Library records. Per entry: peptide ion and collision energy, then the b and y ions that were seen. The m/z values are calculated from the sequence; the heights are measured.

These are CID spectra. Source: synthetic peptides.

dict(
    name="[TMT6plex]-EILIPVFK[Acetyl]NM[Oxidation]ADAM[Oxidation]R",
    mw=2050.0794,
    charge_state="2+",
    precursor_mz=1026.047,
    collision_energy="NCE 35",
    x=[359.213, 393.191, 472.297, 508.218, 585.381, 677.318, 698.465, 795.518, 840.334, 894.586, 1010.439, 1041.655, 1157.508, 1211.760, 1353.629, 1466.713, 1472.839, 1579.797, 1658.902, 1692.881],
    intensity=[10, 6, 22, 1, 58, 1, 100, 1, 3, 6, 2, 2, 3, 3, 68, 7, 1, 5, 7, 2],
    label=["b1", "y3", "b2", "y4", "b3", "y11^2", "b4", "b5", "y7", "b6", "y8", "b7", "y9", "b8", "y11", "y12", "b10", "y13", "b12", "y14"]
)

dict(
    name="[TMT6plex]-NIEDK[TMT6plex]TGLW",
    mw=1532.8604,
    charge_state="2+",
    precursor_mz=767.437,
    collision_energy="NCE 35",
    x=[344.213, 457.297, 529.816, 539.293, 580.340, 586.340, 595.835, 608.851, 665.393, 701.367, 833.508, 948.535, 1058.625, 1077.578, 1159.672, 1190.662],
    intensity=[17, 11, 19, 2, 14, 25, 1, 42, 97, 100, 82, 21, 2, 19, 1, 11],
    label=["b1", "b2", "b5^2", "y7^2", "b6^2", "b3", "y8^2", "b7^2", "b8^2", "b4", "y5", "y6", "b5", "y7", "b6", "y8"]
)

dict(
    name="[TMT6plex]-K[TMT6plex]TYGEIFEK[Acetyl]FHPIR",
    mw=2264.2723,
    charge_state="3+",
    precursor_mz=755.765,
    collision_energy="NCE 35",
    x=[261.661, 294.218, 335.195, 344.742, 385.256, 420.248, 426.273, 454.784, 484.769, 519.305, 522.315, 558.303, 575.847, 587.428, 614.846, 649.381, 669.383, 679.367, 688.476, 707.878, 713.903, 789.409, 798.956, 839.489, 851.539, 872.490, 908.561, 941.019, 968.531, 989.546, 1037.603, 1046.088, 1115.600, 1150.687, 1228.684, 1297.756, 1357.726, 1414.748, 1426.798, 1577.811, 1596.904, 1678.859, 1743.972],
    intensity=[1, 4, 1, 9, 36, 3, 13, 8, 2, 100, 24, 10, 54, 12, 3, 31, 25, 2, 17, 5, 55, 2, 79, 33, 5, 44, 3, 55, 26, 5, 16, 26, 33, 9, 9, 4, 3, 6, 5, 2, 3, 2, 5],
    label=["y4^2", "b1^2", "y5^2", "b2^2", "y3", "y6^2", "b3^2", "b4^2", "y7^2", "b5^2", "y4", "y8^2", "b6^2", "b1", "y9^2", "b7^2", "y5", "y10^2", "b2", "y11^2", "b8^2", "y12^2", "b9^2", "y6", "b3", "b10^2", "b4", "b11^2", "y7", "b12^2", "b5", "b13^2", "y8", "b6", "y9", "b7", "y10", "y11", "b8", "y12", "b9", "y13", "b10"]
)

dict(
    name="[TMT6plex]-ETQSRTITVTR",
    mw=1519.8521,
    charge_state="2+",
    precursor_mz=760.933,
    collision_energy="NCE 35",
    x=[276.167, 359.213, 375.235, 416.230, 460.260, 466.754, 476.283, 523.296, 531.307, 573.819, 581.831, 588.319, 589.367, 623.354, 673.878, 675.351, 690.414, 831.452, 932.500, 933.548, 1045.584, 1146.632, 1162.654, 1245.700, 1346.748],
    intensity=[4, 16, 2, 7, 7, 4, 18, 2, 4, 12, 100, 14, 9, 14, 35, 11, 19, 11, 2, 2, 7, 5, 7, 5, 30],
    label=["y2", "b1", "y3", "b5^2", "b2", "b6^2", "y4", "b7^2", "y9^2", "b8^2", "y10^2", "b3", "y5", "b9^2", "b10^2", "b4", "y6", "b5", "b6", "y8", "b7", "b8", "y10", "b9", "b10"]
)

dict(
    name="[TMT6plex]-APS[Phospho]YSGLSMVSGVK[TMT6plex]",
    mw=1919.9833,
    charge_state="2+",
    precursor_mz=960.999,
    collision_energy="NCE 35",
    x=[301.207, 376.276, 398.260, 475.344, 525.315, 532.366, 553.826, 565.258, 597.342, 619.398, 678.873, 718.466, 728.322, 762.373, 810.899, 815.354, 849.507, 872.375, 936.539, 985.459, 1049.623, 1072.491, 1106.644, 1193.676, 1203.532, 1302.600, 1356.740, 1389.632, 1446.654, 1523.738, 1545.722, 1620.791],
    intensity=[39, 100, 7, 13, 2, 24, 3, 8, 5, 60, 7, 33, 21, 39, 35, 21, 36, 11, 51, 22, 22, 9, 64, 75, 7, 21, 77, 1, 8, 69, 35, 38],
    label=["b1", "y1", "b2", "y2", "y8^2", "y3", "y9^2", "b3", "y10^2", "y4", "y11^2", "y5", "b4", "y12^2", "y13^2", "b5", "y6", "b6", "y7", "b7", "y8", "b8", "y9", "y10", "b9", "b10", "y11", "b11", "b12", "y12", "b13", "y13"]
)

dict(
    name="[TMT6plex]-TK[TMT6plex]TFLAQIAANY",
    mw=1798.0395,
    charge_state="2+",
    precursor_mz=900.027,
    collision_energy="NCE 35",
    x=[296.124, 551.282, 560.860, 624.889, 679.341, 681.431, 688.476, 716.950, 750.378, 752.469, 789.523, 809.490, 863.462, 936.592, 1049.676, 1120.713, 1248.772, 1361.856, 1432.893, 1503.930],
    intensity=[1, 1, 9, 71, 1, 67, 2, 100, 2, 69, 3, 95, 1, 3, 8, 9, 8, 5, 2, 2],
    label=["y2", "y5", "b6^2", "b7^2", "y6", "b8^2", "b2", "b9^2", "y7", "b10^2", "b3", "b11^2", "y8", "b4", "b5", "b6", "b7", "b8", "b9", "b10"]
)

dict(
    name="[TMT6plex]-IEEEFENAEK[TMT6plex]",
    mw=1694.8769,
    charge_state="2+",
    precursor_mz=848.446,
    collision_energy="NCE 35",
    x=[343.254, 376.276, 472.297, 505.318, 576.355, 601.339, 690.398, 730.382, 819.441, 877.450, 966.509, 1006.493, 1095.552, 1120.536, 1191.573, 1224.595, 1320.616, 1353.637],
    intensity=[34, 76, 69, 37, 38, 67, 86, 100, 46, 44, 87, 81, 57, 45, 41, 59, 68, 69],
    label=["b1", "y1", "b2", "y2", "y3", "b3", "y4", "b4", "y5", "b5", "y6", "b6", "y7", "b7", "b8", "y8", "b9", "y9"]
)

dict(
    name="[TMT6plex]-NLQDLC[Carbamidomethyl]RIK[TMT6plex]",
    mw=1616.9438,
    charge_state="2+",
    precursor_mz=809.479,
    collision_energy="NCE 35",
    x=[344.213, 376.276, 457.297, 459.791, 489.360, 517.305, 565.303, 581.334, 585.356, 621.845, 637.876, 645.461, 700.383, 805.492, 813.467, 918.576, 973.497, 1033.603, 1129.599, 1161.661, 1242.683, 1274.745],
    intensity=[16, 22, 12, 15, 9, 1, 15, 3, 9, 7, 11, 7, 100, 1, 3, 87, 7, 14, 12, 15, 16, 9],
    label=["b1", "y1", "b2", "y5^2", "y2", "y6^2", "b7^2", "y7^2", "b3", "b8^2", "y8^2", "y3", "b4", "y4", "b5", "y5", "b6", "y6", "b7", "y7", "b8", "y8"]
)

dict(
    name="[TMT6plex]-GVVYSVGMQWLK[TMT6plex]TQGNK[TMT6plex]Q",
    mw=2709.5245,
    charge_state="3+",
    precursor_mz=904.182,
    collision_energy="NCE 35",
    x=[287.192, 386.260, 485.328, 504.334, 618.377, 631.385, 648.392, 675.399, 687.927, 735.424, 780.967, 803.457, 834.492, 844.996, 891.514, 910.516, 939.027, 954.544, 988.561, 1018.574, 1022.554, 1032.077, 1047.084, 1104.106, 1113.609, 1150.613, 1163.143, 1212.677, 1261.763, 1282.735, 1336.692, 1374.847, 1449.776, 1560.926, 1820.025, 1877.047, 1908.082],
    intensity=[15, 42, 50, 19, 12, 40, 35, 65, 42, 50, 81, 33, 54, 33, 31, 4, 60, 46, 40, 48, 25, 31, 10, 35, 100, 40, 79, 19, 48, 8, 19, 17, 12, 6, 2, 2, 2],
    label=["b1", "b2", "b3", "y2", "y3", "y7^2", "b4", "y4", "y8^2", "b5", "y9^2", "y5", "b6", "y10^2", "b7", "y11^2", "y12^2", "b13^2", "y13^2", "b14^2", "b8", "y14^2", "b15^2", "b16^2", "y15^2", "b9", "y16^2", "y17^2", "y7", "b17^2", "b10", "y8", "b11", "y9", "y11", "y12", "b13"]
)

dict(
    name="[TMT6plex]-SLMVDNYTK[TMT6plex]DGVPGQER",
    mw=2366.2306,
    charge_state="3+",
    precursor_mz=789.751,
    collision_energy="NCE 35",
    x=[304.162, 317.202, 343.185, 429.209, 430.286, 432.220, 489.242, 561.327, 586.294, 607.838, 658.362, 660.395, 685.363, 739.894, 742.384, 755.921, 775.422, 796.915, 813.434, 841.945, 854.429, 857.411, 889.465, 891.479, 903.963, 940.005, 968.516, 969.483, 1026.025, 1032.545, 1052.528, 1097.067, 1153.576, 1315.717],
    intensity=[3, 4, 4, 1, 7, 1, 4, 10, 35, 10, 4, 8, 15, 25, 72, 25, 57, 7, 100, 12, 4, 6, 7, 49, 8, 3, 3, 8, 10, 10, 6, 32, 3, 1],
    label=["y2", "b1", "y6^2", "y8^2", "b2", "y3", "y4", "b3", "y5", "y9^2", "y10^2", "b4", "y6", "y11^2", "y7", "b9^2", "b5", "y12^2", "b10^2", "b11^2", "y13^2", "y8", "b6", "b12^2", "y14^2", "b13^2", "b14^2", "y15^2", "y16^2", "b15^2", "b7", "b16^2", "b8", "y10"]
)

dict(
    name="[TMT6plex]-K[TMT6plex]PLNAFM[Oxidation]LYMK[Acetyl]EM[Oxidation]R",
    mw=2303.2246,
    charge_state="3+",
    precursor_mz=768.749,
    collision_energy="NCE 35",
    x=[294.218, 322.154, 342.744, 376.675, 399.286, 451.197, 456.308, 458.207, 491.826, 514.749, 565.360, 587.428, 588.267, 621.302, 638.878, 661.801, 684.481, 695.420, 697.319, 752.343, 754.341, 776.952, 797.565, 810.883, 842.472, 859.409, 911.608, 915.406, 927.525, 982.645, 992.046, 1028.490, 1065.564, 1129.713, 1175.526, 1276.749, 1322.594, 1389.833, 1393.631, 1507.674, 1552.896, 1683.937, 1717.811],
    intensity=[18, 15, 7, 25, 16, 20, 40, 7, 100, 3, 82, 60, 15, 27, 100, 8, 8, 67, 20, 38, 20, 32, 14, 10, 36, 18, 13, 65, 43, 29, 65, 44, 24, 16, 19, 4, 7, 3, 5, 2, 1, 1, 3],
    label=["b1^2", "y2", "b2^2", "y5^2", "b3^2", "y3", "b4^2", "y6^2", "b5^2", "y7^2", "b6^2", "b1", "y8^2", "y4", "b7^2", "y9^2", "b2", "b8^2", "y10^2", "y5", "y11^2", "b9^2", "b3", "y12^2", "b10^2", "y13^2", "b4", "y6", "b11^2", "b5", "b12^2", "y7", "b13^2", "b6", "y8", "b7", "y9", "b8", "y10", "y11", "b9", "b10", "y13"]
)

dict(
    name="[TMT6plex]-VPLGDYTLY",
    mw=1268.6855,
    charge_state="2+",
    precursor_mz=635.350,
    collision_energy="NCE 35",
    x=[295.165, 329.239, 874.487, 941.461, 975.535, 1088.619],
    intensity=[13, 60, 20, 100, 53, 20],
    label=["y2", "b1", "b6", "y8", "b7", "b8"]
)